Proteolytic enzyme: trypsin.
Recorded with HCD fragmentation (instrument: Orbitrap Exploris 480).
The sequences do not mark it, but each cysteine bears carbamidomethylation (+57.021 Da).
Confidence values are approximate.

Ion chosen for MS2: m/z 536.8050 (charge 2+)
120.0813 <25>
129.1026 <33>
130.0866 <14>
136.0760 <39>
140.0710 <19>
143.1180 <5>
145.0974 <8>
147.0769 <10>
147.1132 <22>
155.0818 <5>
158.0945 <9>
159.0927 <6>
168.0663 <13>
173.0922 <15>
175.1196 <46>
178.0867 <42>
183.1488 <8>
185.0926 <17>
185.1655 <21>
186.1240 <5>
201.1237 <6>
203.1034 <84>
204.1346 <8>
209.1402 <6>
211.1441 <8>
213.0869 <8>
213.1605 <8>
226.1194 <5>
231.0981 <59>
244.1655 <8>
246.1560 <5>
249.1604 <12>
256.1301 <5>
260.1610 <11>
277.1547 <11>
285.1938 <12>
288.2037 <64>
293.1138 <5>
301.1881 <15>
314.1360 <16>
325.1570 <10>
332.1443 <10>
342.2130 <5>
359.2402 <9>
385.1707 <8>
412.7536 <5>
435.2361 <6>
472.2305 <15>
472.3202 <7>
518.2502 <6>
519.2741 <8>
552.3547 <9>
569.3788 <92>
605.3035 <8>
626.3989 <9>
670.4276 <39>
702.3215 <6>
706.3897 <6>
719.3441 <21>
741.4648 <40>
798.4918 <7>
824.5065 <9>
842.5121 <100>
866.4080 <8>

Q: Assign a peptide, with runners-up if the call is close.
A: TETATPLLAR
Confidence: 99%
Other contenders: none

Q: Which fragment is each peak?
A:
m/z 175.1196: y1
m/z 246.1560: y2
m/z 359.2402: y3
m/z 569.3788: y5
m/z 285.1938: y5++
m/z 670.4276: y6
m/z 741.4648: y7
m/z 842.5121: y8
m/z 231.0981: b2
m/z 332.1443: b3
m/z 158.0945: y1-NH3
m/z 342.2130: y3-NH3
m/z 552.3547: y5-NH3
m/z 824.5065: y8-H2O
m/z 412.7536: y8-H2O++
m/z 213.0869: b2-H2O
m/z 314.1360: b3-H2O
m/z 385.1707: b4-H2O
m/z 203.1034: a2
m/z 145.0974: internal-TA-CO
m/z 155.0818: internal-TA-H2O
m/z 173.0922: internal-TA
m/z 183.1488: internal-PL-CO
m/z 211.1441: internal-PL

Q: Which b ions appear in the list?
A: b2 and b3.

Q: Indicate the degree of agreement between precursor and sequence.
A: Computed m/z 536.8035, giving +2.8 ppm error.

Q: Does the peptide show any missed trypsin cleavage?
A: None.